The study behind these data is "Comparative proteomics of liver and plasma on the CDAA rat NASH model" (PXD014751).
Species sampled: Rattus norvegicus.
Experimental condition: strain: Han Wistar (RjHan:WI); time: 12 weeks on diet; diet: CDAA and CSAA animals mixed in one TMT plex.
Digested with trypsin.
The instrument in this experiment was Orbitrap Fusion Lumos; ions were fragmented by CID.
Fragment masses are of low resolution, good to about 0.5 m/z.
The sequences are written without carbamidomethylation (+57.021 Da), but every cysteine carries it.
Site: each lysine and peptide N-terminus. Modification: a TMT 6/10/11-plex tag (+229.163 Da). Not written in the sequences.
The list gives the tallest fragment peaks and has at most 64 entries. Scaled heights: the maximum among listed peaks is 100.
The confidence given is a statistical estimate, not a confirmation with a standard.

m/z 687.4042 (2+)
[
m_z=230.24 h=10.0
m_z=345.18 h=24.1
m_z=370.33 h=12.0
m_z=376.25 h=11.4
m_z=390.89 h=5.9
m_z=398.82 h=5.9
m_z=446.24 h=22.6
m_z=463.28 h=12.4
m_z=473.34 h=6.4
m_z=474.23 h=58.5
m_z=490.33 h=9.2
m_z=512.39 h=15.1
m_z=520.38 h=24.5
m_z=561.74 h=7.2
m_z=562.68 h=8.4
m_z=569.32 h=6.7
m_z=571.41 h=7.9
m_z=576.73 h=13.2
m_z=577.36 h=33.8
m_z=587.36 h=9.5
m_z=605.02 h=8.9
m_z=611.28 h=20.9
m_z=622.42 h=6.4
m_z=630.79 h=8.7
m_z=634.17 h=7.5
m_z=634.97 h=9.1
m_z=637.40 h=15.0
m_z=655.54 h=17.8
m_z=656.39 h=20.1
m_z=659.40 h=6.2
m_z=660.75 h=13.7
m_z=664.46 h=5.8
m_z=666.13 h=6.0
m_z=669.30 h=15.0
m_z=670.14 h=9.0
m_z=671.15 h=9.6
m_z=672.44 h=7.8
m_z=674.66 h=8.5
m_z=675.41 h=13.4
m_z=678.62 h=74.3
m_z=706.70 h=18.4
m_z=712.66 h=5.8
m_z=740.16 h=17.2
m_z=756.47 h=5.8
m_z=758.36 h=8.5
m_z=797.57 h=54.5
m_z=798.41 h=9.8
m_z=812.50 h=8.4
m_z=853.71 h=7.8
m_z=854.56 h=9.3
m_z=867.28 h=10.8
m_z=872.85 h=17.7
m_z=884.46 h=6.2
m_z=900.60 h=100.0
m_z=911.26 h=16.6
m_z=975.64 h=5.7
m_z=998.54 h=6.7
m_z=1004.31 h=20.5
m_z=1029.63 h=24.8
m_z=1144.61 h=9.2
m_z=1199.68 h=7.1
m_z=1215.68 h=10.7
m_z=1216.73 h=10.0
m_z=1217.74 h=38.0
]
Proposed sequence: DEPILSNK [0.99]
PTMs: only the fixed ones
Chemical formula: C55[13C]8H106N12[15N]2O19
Calculated mass: 1372.7968 Da
Matched intensity: 47%
Cleavages seen: 6 of 7
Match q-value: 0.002
Protein: Phosphatidylethanolamine-binding protein 1 (Pebp1, P31044)
Precursor neutral mass: 1372.794 Da
Cleavage: one end was not made by the enzyme
Order not shown by the fragments: none
Peak annotations:
900.60  y6
678.62  p-18^2+
474.23  b2
797.57  b5
577.36  y3
1029.63  y7
345.18  b1
446.24  a2
656.39  a4
376.25  y1
798.41  b5 isotope
490.33  y2
571.41  b3
672.44  y4-18
998.54  b7
473.34  y2-17
884.46  b6